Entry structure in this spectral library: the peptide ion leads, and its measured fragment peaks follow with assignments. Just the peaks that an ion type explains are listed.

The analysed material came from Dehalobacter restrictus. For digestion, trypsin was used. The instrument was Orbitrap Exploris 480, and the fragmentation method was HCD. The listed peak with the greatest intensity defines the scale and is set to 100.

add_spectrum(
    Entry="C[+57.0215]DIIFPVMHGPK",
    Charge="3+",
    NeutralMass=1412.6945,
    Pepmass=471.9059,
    peaks={110.071: (12, "imm H"), 120.081: (100, "imm F"), 129.102: (8, "y1-H2O"), 130.086: (4, "y1-NH3"), 133.043: (19, "a1"), 147.113: (6, "y1"), 169.134: (16, "internal PV-CO"), 195.088: (5, "internal HG"), 197.129: (6, "internal PV"), 199.181: (13, "internal II-CO"), 201.124: (12, "internal DI-CO"), 226.156: (3, "y2-H2O"), 227.176: (8, "internal II"), 229.119: (10, "internal DI"), 233.165: (10, "internal IF-CO"), 241.112: (3, "internal MH-CO"), 244.166: (9, "y2"), 248.070: (5, "a2"), 261.160: (5, "internal IF"), 269.107: (5, "internal MH"), 276.065: (45, "b2"), 301.187: (34, "y3"), 326.131: (5, "internal MHG"), 342.203: (4, "internal DII"), 361.154: (15, "a3"), 368.175: (3, "internal VMH"), 371.139: (3, "b3-H2O"), 383.208: (42, "y7²⁺"), 389.149: (69, "b3"), 420.237: (3, "y4-H2O"), 438.246: (27, "y4"), 456.742: (9, "y8²⁺"), 465.228: (6, "internal PVMH"), 474.239: (5, "a4"), 484.223: (4, "b4-H2O"), 502.233: (18, "b4"), 522.249: (9, "internal PVMHG"), 569.286: (46, "y5"), 621.306: (4, "a5"), 649.301: (8, "b5"), 668.355: (29, "y6"), 765.407: (67, "y7"), 912.476: (11, "y8")}
)
Reliability: 99%

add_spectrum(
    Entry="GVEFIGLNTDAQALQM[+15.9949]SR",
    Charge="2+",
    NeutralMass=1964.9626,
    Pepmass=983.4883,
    peaks={120.081: (13, "imm F"), 129.102: (51, "a2"), 157.097: (65, "b2"), 175.119: (12, "y1"), 228.135: (7, "internal LN"), 233.165: (17, "internal FI-CO"), 242.150: (10, "internal LQ"), 249.124: (13, "internal EF-CO"), 261.160: (9, "internal FI"), 262.152: (14, "y2"), 277.119: (18, "internal EF"), 286.140: (94, "b3"), 318.182: (11, "internal FIG"), 345.188: (7, "y3-CH4SO"), 405.214: (24, "a4"), 409.186: (17, "y3"), 433.208: (54, "b4"), 447.224: (10, "internal EFIG"), 473.244: (7, "y4-CH4SO"), 518.297: (15, "a5"), 537.245: (29, "y4"), 546.291: (9, "b5"), 575.322: (10, "a6"), 586.329: (8, "y5-CH4SO"), 603.315: (13, "b6"), 650.329: (24, "y5"), 657.370: (12, "y6-CH4SO"), 716.400: (7, "b7"), 721.366: (31, "y6"), 785.426: (13, "y7-CH4SO"), 849.426: (18, "y7"), 856.463: (26, "y8-CH4SO"), 920.463: (31, "y8"), 971.492: (20, "y9-CH4SO"), 1035.488: (24, "y9"), 1072.538: (23, "y10-CH4SO"), 1136.539: (28, "y10"), 1186.582: (54, "y11-CH4SO"), 1232.578: (7, "y11-H2O"), 1233.555: (12, "y11-NH3"), 1250.580: (57, "y11"), 1299.666: (19, "y12-CH4SO"), 1356.687: (100, "y13-CH4SO"), 1363.667: (19, "y12"), 1403.662: (11, "y13-NH3"), 1420.685: (78, "y13"), 1469.770: (15, "y14-CH4SO"), 1533.766: (16, "y14")}
)
Reliability: 99%

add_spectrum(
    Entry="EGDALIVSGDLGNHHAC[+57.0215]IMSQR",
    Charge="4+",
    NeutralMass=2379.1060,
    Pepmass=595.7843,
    peaks={110.071: (14, "imm H"), 159.113: (8, "internal VS-CO"), 169.061: (7, "b2-H2O"), 175.119: (11, "y1"), 185.165: (37, "internal IV-CO"), 187.071: (6, "b2"), 187.108: (8, "internal VS"), 199.181: (17, "internal LI-CO"), 213.160: (12, "internal IV"), 227.176: (9, "internal LI"), 244.093: (10, "internal GDA"), 260.088: (13, "internal SGD"), 284.088: (35, "b3-H2O"), 300.155: (6, "internal DAL"), 302.099: (5, "b3"), 355.125: (52, "b4-H2O"), 357.177: (5, "internal GDAL"), 373.135: (6, "b4"), 390.209: (10, "y3"), 458.224: (7, "a5"), 468.209: (19, "b5-H2O"), 475.228: (5, "y12³⁺"), 486.219: (13, "b5"), 501.735: (7, "y8²⁺"), 521.250: (13, "y4"), 532.578: (6, "y14³⁺"), 561.588: (15, "y15³⁺"), 570.263: (13, "y9²⁺"), 599.304: (7, "b6"), 627.284: (6, "y10²⁺"), 634.335: (8, "y5"), 647.282: (5, "y11-NH3²⁺"), 655.795: (27, "y11²⁺"), 712.337: (34, "y12²⁺"), 769.851: (10, "y13²⁺"), 789.849: (5, "y14-NH3²⁺"), 790.356: (6, "y14-NH3²⁺ iso1"), 794.364: (16, "y6"), 798.362: (33, "y14²⁺"), 832.872: (9, "y15-H2O²⁺"), 833.367: (23, "y15-NH3²⁺"), 841.878: (100, "y15²⁺"), 865.401: (32, "y7"), 882.406: (5, "y16-H2O²⁺"), 882.902: (7, "y16-NH3²⁺"), 891.412: (33, "y16²⁺"), 1002.461: (34, "y8"), 1139.520: (6, "y9")}
)
Reliability: 99%

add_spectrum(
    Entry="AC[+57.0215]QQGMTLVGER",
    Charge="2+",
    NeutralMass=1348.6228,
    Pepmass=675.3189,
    peaks={129.102: (12, "internal VG-CO"), 133.043: (7, "imm C(cam)"), 157.097: (3, "internal VG"), 158.092: (4, "y1-NH3"), 175.119: (26, "y1"), 204.080: (17, "a2"), 232.075: (35, "b2"), 257.125: (10, "internal QQ"), 289.097: (11, "internal C[+57.0215]Q"), 304.162: (3, "y2"), 344.157: (3, "y3-NH3"), 360.133: (12, "b3"), 361.183: (42, "y3"), 417.156: (5, "internal C[+57.0215]QQ"), 443.224: (3, "y4-NH3"), 460.251: (24, "y4"), 488.192: (3, "b4"), 550.779: (27, "y10-H2O²⁺"), 573.336: (21, "y5"), 631.289: (3, "y11-NH3²⁺"), 805.424: (19, "y7"), 862.445: (100, "y8"), 972.492: (5, "y9-H2O"), 973.478: (14, "y9-NH3"), 990.504: (60, "y9"), 1100.553: (5, "y10-H2O"), 1101.538: (25, "y10-NH3"), 1118.562: (43, "y10")}
)
Reliability: 99%